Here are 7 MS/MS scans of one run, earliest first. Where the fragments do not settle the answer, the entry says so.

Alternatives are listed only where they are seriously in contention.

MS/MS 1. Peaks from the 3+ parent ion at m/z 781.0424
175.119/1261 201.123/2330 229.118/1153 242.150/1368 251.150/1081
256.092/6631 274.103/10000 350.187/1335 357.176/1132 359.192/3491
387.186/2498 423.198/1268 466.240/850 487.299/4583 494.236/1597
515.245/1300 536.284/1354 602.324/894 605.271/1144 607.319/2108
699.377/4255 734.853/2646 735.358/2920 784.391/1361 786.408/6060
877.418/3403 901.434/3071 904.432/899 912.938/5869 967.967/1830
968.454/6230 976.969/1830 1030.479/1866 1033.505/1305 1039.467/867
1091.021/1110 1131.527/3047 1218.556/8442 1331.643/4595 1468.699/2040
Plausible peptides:
- ASDLQAGEVHLSTEDSPDAQIR with an M+2 precursor - 99%
Modified residues: none
Explained intensity: 92%
Order taken from the database: A1-S2, G7-E8, A19-I21
Fragment ions: y1 at 175.119 | LS internal at 201.123 | DL internal at 229.118 | LQ internal at 242.150 | HL internal at 251.150 | b3-H2O at 256.092 | b3 at 274.103 | DLQ internal at 357.176 | a4 at 359.192 | b4 at 387.186 | GEVH internal at 423.198 | y4 at 487.299 | b5 at 515.245 | y5 at 602.324 | y6 at 699.377 | y13^2+ at 734.853 | y13^2+ 13C at 735.358 | y14^2+ at 784.391 | y7 at 786.408 | y16^2+ at 877.418 | y8 at 901.434 | y17-NH3^2+ at 904.432 | y17^2+ at 912.938 | y18-H2O^2+ at 967.967 | y18-NH3^2+ at 968.454 | y18^2+ at 976.969 | y9 at 1030.479 | y19^2+ at 1033.505 | y20^2+ at 1091.021 | y10 at 1131.527 | y11 at 1218.556 | y12 at 1331.643 | y13 at 1468.699

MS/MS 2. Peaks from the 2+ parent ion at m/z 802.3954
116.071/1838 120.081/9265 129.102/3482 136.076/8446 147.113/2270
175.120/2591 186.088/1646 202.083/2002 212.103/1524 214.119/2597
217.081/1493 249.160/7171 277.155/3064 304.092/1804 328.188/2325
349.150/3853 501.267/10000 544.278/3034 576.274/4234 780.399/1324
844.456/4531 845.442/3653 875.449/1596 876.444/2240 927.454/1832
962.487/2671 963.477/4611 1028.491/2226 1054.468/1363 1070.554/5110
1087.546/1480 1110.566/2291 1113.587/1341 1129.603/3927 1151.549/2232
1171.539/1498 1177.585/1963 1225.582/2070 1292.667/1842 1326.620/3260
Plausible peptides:
- LYTDFSTADAQEIK with an M+2 precursor - 65%
Fragment ions: imm F at 120.081 | y1-H2O at 129.102 | imm Y at 136.076 | y1 at 147.113 | a2 at 249.160 | b2 at 277.155 | y8 at 875.449 | y9 at 962.487

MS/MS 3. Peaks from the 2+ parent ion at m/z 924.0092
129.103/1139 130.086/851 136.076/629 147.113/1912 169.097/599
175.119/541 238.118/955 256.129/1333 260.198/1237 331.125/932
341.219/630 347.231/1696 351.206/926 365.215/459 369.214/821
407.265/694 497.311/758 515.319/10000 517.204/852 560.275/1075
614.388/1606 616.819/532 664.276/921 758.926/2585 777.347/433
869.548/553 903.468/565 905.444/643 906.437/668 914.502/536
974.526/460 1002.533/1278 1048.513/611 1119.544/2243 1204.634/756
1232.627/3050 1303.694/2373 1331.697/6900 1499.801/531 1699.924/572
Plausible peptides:
- LTDYRDNVAAIVPASLK with an M+1 precursor - 99%
Modified residues: none
Explained intensity: 80%
Order taken from the database: L1-D3, Y4-V8, P13-A14
Fragment ions: y1-H2O at 129.103 | y1-NH3 at 130.086 | imm Y at 136.076 | y1 at 147.113 | PA internal at 169.097 | PAS-H2O internal at 238.118 | PAS internal at 256.129 | y2 at 260.198 | y3 at 347.231 | PASL internal at 369.214 | y5-H2O at 497.311 | y5 at 515.319 | b10^2+ at 560.275 | y6 at 614.388 | b11^2+ at 616.819 | y14^2+ at 758.926 | y9 at 869.548 | parent-H2O^2+ at 914.502 | b9 at 1048.513 | b10 at 1119.544 | a11 at 1204.634 | b11 at 1232.627 | a12 at 1303.694 | b12 at 1331.697

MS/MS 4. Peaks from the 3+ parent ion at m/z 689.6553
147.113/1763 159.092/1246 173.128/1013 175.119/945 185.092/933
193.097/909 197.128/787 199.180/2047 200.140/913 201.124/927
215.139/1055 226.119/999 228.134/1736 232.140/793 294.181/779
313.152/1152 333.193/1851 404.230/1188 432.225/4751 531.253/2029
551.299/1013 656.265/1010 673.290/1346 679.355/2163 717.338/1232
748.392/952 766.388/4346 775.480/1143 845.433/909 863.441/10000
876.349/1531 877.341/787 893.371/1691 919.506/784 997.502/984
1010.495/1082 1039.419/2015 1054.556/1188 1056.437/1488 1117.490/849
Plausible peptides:
- FGPENQYGYFPSGAFAWK with an M+1 precursor - 99%
Modified residues: none
Explained intensity: 68%
Order taken from the database: F1-Q6, Y7-G8, G13-A14
Fragment ions: y1 at 147.113 | imm W at 159.092 | PS internal at 185.092 | PSGA internal at 313.152 | y2 at 333.193 | y3 at 404.230 | y8^2+ at 432.225 | PSGAFA internal at 531.253 | y4 at 551.299 | b6-NH3 at 656.265 | b6 at 673.290 | y6 at 679.355 | y7 at 766.388 | y8-H2O at 845.433 | y8 at 863.441 | b8-NH3 at 876.349 | b8 at 893.371 | y9 at 1010.495 | b9-NH3 at 1039.419 | b9 at 1056.437

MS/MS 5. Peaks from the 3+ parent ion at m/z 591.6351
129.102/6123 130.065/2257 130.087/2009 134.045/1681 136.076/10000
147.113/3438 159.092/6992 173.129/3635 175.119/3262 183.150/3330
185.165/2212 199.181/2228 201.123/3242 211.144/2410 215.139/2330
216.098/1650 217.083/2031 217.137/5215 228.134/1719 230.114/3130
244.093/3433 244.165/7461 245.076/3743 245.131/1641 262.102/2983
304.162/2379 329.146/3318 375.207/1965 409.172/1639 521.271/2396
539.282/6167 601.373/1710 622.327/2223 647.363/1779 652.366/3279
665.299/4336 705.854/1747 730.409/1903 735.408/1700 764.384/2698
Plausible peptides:
- QAEPLIQSGSWVLTQD with an M+1 precursor - 90%
Modified residues: none
Explained intensity: 28%
Order taken from the database: Q1-E3, P4-L5, Q7-T14
Fragment ions: y1 at 134.045 | imm W at 159.092 | y2-H2O at 244.093 | y2-NH3 at 245.076 | y2 at 262.102 | b3 at 329.146 | b4-NH3 at 409.172 | b5-H2O at 521.271 | b5 at 539.282 | b6 at 652.366

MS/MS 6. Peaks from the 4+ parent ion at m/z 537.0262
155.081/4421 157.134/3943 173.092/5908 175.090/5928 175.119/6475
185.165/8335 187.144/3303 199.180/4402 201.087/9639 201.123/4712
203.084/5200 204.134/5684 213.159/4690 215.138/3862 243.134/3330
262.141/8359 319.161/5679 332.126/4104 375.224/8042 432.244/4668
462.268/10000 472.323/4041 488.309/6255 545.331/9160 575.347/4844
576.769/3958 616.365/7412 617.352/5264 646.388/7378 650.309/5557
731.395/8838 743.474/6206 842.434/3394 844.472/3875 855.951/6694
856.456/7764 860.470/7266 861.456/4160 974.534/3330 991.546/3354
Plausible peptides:
- MAETPEKVHEFLNELLDK with an M+2 precursor - 99%
Modified residues: none
Explained intensity: 38%
Order taken from the database: M1-A2, P5-E10, D17-K18
Fragment ions: a2 at 175.090 | b2 at 203.084 | y2 at 262.141 | b3 at 332.126 | y3 at 375.224 | y4 at 488.309 | b10^2+ at 576.769 | y5 at 617.352 | b11^2+ at 650.309 | y6 at 731.395 | y7 at 844.472 | y14^2+ at 855.951 | y14^2+ 13C at 856.456 | y8-NH3 at 974.534 | y8 at 991.546

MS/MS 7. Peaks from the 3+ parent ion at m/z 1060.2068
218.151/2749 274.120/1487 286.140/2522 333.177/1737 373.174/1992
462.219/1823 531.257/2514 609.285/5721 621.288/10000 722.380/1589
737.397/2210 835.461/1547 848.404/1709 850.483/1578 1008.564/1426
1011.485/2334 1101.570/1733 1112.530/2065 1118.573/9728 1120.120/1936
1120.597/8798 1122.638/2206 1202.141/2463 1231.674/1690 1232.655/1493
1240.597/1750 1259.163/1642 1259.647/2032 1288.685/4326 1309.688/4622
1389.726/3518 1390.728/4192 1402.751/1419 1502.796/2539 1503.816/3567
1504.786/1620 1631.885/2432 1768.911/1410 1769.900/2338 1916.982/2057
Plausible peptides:
- LGDSWTN(deam)YPLIFHELTGIGPELIFEDAK with an M+2 precursor - 75%
- LGDSWTNYPLIFHELTGIGPELIFEDAK with an M+3 precursor - 15%
Fragment ions (first sequence): y2 at 218.151 | SW internal at 274.120 | b3 at 286.140 | y3 at 333.177 | b4 at 373.174 | y4 at 462.219 | y5 at 609.285 | y6 at 722.380 | PLIFHE internal at 737.397 | y7 at 835.461 | y10 at 1118.573 | y20^2+ at 1120.120 | y11 at 1231.674 | y22^2+ at 1259.163 | y12 at 1288.685 | y23^2+ at 1309.688 | y13 at 1389.726 | y13 13C at 1390.728 | y14 at 1502.796 | y15 at 1631.885 | y16 at 1768.911 | y16 13C at 1769.900

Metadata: The sample originates from Maribacter sp. MAR_2009_72. Sample conditions: strain: MAR_2009_72 (DSM 29384); material: cells; medium: HaHa_100V with 0.3 g/L casamino acids; treatment: galactose; dose: 2 g/L; time: harvest at OD600 0.25. Enzymatic digestion was performed using trypsin. Acquisition: HCD on Q Exactive HF.